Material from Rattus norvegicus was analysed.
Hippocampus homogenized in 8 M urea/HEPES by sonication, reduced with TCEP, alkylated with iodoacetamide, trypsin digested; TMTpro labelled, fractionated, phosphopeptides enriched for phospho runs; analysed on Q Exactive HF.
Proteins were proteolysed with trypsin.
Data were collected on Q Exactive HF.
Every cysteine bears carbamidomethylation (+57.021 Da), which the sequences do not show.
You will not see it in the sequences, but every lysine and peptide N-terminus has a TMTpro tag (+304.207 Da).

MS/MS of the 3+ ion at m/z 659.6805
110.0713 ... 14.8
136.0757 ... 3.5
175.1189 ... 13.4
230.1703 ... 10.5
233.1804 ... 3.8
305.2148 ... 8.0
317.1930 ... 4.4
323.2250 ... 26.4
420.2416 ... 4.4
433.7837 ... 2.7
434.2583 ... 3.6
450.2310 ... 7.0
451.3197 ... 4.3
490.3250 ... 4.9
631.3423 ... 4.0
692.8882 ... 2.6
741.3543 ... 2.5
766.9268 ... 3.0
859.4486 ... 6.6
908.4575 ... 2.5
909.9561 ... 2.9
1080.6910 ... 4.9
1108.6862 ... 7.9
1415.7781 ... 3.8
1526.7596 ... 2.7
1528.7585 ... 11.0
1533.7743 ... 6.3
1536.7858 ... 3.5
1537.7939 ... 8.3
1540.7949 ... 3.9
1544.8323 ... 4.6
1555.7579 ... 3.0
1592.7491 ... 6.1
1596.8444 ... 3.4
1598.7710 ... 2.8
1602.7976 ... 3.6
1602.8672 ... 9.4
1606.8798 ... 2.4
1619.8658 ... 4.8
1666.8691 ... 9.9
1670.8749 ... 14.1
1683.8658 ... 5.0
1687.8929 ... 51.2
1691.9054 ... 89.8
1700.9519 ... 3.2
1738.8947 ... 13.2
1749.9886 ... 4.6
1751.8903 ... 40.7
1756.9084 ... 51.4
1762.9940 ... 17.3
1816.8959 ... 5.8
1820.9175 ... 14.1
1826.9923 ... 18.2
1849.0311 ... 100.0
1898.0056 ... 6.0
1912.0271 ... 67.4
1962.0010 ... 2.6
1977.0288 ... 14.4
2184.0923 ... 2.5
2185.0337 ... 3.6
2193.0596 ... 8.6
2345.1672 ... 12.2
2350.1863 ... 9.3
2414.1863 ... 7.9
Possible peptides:
1. EKLEM[+15.9949]EM[+15.9949]EAAR | 0.90
PTMs: oxidation on M5 and oxidation on M7
Share of listed intensity explained: 9%
Cleavages seen: 7 of 10
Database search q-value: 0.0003
Precursor neutral mass: 1976.020 Da
Stretches of unproven order: M5-E6, M7-E8
Ion assignments:
p	1977.0288
y1	175.1189
intact tag	305.2148
b4	1108.6862
a4	1080.6910
b3++	490.3250
y3	317.1930
b1	434.2583
b8-CH4SO	1596.8444
y10-NH3	1526.7596
b2++	433.7837
b6++	692.8882